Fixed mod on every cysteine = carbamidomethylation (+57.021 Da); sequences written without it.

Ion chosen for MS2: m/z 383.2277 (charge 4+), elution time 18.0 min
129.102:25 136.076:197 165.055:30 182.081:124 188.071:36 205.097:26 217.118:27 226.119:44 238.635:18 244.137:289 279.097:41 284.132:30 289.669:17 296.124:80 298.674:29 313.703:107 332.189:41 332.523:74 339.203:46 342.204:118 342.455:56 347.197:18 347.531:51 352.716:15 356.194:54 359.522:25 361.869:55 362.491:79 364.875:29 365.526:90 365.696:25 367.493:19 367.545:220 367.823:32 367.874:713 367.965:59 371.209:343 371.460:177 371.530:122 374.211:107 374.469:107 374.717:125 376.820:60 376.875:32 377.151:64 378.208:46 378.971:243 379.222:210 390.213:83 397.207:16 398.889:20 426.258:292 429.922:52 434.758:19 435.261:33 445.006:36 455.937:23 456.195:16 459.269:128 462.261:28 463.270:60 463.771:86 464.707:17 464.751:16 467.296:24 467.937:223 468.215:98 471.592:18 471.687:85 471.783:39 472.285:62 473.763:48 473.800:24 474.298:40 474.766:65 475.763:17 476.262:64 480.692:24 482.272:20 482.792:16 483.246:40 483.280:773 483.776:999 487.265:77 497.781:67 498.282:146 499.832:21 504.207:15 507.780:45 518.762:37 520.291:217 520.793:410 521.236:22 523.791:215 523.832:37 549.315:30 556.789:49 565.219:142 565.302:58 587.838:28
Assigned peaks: 476.262 [y4] | 238.635 [y4++] | 459.269 [y8++] | 523.791 [y9++] | 587.838 [y10++] | 429.922 [y11+++] | 467.937 [y12+++] | 205.097 [y2-H2O] | 226.119 [b2-NH3] | 339.203 [b3-NH3] | 467.296 [b4-NH3] | 298.674 [b5-NH3++] | 378.971 [precursor-NH3++++] | 379.222 [precursor-NH3++++ M+1]
Peptide: KNIKEIRTAPRGF
Probability: 90%
Modifications: none
Precursor error: -1.4 ppm
Cleavages seen: 6 of 12
From protein: YdbS-like PH domain-containing protein (CHLRE_07g321300v5, A0A2K3DJ24)
Residues: 148-160
Precursor neutral mass: 1528.882 Da

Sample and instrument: The origin of the sample is Chlamydomonas reinhardtii. Recorded for this sample: run type: fraction series; strain: UTEX 90; material: whole-cell native extract; treatment: DSSO crosslinking (0.5 mM, 1 hour); extract: size exclusion chromatography fraction of native extract; fraction: SEC fraction 14. Digestion enzyme: chymotrypsin. MS/MS on Orbitrap Fusion Lumos, fragmentation by CID.